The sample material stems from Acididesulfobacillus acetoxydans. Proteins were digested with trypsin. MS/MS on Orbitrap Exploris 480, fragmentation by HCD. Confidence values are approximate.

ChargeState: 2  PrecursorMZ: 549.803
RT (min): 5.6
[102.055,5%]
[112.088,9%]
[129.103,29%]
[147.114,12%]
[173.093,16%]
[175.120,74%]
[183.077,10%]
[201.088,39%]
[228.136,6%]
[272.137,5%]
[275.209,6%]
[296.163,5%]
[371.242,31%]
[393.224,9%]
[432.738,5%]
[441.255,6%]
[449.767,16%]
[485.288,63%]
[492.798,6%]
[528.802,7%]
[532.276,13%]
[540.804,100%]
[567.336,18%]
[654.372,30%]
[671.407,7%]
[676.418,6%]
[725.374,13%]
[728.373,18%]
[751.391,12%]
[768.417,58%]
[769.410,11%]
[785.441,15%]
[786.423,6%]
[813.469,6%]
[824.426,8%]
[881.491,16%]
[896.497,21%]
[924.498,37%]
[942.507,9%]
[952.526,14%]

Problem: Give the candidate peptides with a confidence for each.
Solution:
1. EAINSGRPVR (confidence 90%)

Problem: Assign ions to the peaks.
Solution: 540.804 -> parent-H2O++; 175.120 -> y1+; 485.288 -> y9++; 768.417 -> y7-NH3+; 201.088 -> b2+; 924.498 -> b9+; 371.242 -> y3+; 654.372 -> y6-NH3+; 896.497 -> a9+; 567.336 -> y5-NH3+; 728.373 -> b7+; 449.767 -> y8++; 173.093 -> a2+; 785.441 -> y7+; 183.077 -> b2-H2O+; 112.088 -> immonium R-NH3; 393.224 -> y7++; 441.255 -> y8-NH3++; 228.136 -> int IN; 296.163 -> b3-H2O+; 102.055 -> a1+

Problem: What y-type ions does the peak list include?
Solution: y1, y3, y7, y8 and y9.

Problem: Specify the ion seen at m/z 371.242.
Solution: It is y3+ at m/z 371.242: the last 3 residues (PVR), charge 1+.

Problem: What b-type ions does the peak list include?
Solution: b2, b7 and b9.